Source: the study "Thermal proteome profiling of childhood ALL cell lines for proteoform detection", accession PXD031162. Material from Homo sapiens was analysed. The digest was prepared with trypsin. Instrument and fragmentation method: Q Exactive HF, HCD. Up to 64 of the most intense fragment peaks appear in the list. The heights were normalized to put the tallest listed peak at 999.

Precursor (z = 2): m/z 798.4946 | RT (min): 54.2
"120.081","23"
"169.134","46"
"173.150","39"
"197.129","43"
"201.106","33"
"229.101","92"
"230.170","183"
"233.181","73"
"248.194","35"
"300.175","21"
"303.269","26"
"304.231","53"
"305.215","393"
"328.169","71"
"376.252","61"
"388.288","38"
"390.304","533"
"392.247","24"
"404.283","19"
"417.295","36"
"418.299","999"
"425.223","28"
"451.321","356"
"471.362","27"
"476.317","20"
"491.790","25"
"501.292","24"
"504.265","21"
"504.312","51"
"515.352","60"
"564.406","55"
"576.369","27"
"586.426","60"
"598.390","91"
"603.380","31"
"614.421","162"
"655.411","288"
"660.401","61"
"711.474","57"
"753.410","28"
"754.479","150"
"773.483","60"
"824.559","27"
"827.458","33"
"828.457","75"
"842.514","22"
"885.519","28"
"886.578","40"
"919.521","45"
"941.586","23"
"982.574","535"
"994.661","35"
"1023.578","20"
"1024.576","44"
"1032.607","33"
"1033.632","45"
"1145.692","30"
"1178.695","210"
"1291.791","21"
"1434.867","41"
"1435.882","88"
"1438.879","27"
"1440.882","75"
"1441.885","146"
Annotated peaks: y1 +K[TMTpro] (451.321); y2 +F (598.390); y3 +G (655.411); y4 +V (754.479); y5 +M (885.519); y6 +P (982.574); y6(2+) (491.790); y8 +PV (1178.695); b1 +[TMTpro]-I (418.299); b2 +P (515.352); b3 +V (614.421); b4 +P (711.474); b5 +M (842.514); b6 +V (941.586); a1 (390.304); a3 (586.426); internal PV-CO (169.134); internal PV (197.129); internal PM-CO (201.106); internal PM (229.101); internal VPM (328.169); internal PVPM (425.223); immonium F (120.081); intact tag (305.215)
Sequence: [TMTpro]-IPVPMVGFK[TMTpro]
Certainty: 0.99
PTMs: a TMTpro tag on the N-terminus and a TMTpro tag on K9
Molecular formula: C64[13C]14H128N12[15N]4O16S
Error: -1.2 ppm
Bond coverage: 8 of 8
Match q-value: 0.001
From protein: Nucleoporin p54 (NUP54, Q7Z3B4)
Protein's organism: Homo sapiens
Precursor neutral mass: 1594.975 Da
Cleavage: one end was not made by the enzyme
Order taken from the database: none